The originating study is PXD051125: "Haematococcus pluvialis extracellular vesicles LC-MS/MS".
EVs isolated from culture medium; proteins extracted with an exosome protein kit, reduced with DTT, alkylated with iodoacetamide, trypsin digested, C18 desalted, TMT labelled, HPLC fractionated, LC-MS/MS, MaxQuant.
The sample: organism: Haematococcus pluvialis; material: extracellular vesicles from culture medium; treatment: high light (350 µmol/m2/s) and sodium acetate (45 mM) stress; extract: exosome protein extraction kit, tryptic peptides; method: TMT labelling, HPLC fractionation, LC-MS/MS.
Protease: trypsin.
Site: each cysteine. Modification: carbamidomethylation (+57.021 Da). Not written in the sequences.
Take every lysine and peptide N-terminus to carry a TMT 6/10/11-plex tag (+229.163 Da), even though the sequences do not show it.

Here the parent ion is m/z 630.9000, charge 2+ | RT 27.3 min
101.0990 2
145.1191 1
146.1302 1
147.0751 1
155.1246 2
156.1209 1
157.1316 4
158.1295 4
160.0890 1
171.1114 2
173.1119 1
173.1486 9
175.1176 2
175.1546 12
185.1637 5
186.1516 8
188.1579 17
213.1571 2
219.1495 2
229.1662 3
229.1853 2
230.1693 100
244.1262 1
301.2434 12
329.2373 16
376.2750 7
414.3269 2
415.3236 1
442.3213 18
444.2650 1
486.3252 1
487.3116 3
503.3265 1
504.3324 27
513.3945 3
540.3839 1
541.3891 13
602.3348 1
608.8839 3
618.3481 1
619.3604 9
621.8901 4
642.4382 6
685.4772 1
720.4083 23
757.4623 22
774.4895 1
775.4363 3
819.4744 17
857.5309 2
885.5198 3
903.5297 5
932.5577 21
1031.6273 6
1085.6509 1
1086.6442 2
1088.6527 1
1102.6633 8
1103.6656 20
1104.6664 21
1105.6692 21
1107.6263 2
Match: VLVTDQK
Confidence in the match: near certain
Next best: nothing close
Modified residues: only the fixed ones
Molecular formula: C51[13C]8H103N11[15N]2O16
Precursor mass error: -0.0 ppm
Share of listed intensity explained: 64%
Bonds covered: 6 of 6
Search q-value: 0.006
Source protein: RuBisCO large subunit-binding protein subunit alpha (HaLaN_25499, A0A699ZXN2)
Residues: 28-34
Precursor neutral mass: 1259.785 Da
Residues the ladder does not order: none
Ions assigned:
101.0990 2 ?
145.1191 1 ?
146.1302 1 ?
147.0751 1 ?
155.1246 2 ?
156.1209 1 ?
157.1316 4 ?
158.1295 4 ?
160.0890 1 ?
171.1114 2 ?
173.1119 1 ?
173.1486 9 ?
175.1176 2 ?
175.1546 12 ?
185.1637 5 int(LV-CO)
186.1516 8 ?
188.1579 17 ?
213.1571 2 int(LV)
219.1495 2 ?
229.1662 3 ?
229.1853 2 ?
230.1693 100 whole tag
244.1262 1 ?
301.2434 12 a1
329.2373 16 b1
376.2750 7 y1
414.3269 2 a2
415.3236 1 ?
442.3213 18 b2
444.2650 1 ?
486.3252 1 y2-H2O
487.3116 3 ?
503.3265 1 ?
504.3324 27 y2
513.3945 3 a3
540.3839 1 ?
541.3891 13 b3
602.3348 1 y3-NH3
608.8839 3 ?
618.3481 1 ?
619.3604 9 y3
621.8901 4 prec-H2O 2+
642.4382 6 b4
685.4772 1 ?
720.4083 23 y4
757.4623 22 b5
774.4895 1 ?
775.4363 3 ?
819.4744 17 y5
857.5309 2 a6
885.5198 3 b6
903.5297 5 ?
932.5577 21 y6
1031.6273 6 ?
1085.6509 1 ?
1086.6442 2 ?
1088.6527 1 ?
1102.6633 8 ?
1103.6656 20 ?
1104.6664 21 ?
1105.6692 21 ?
1107.6263 2 ?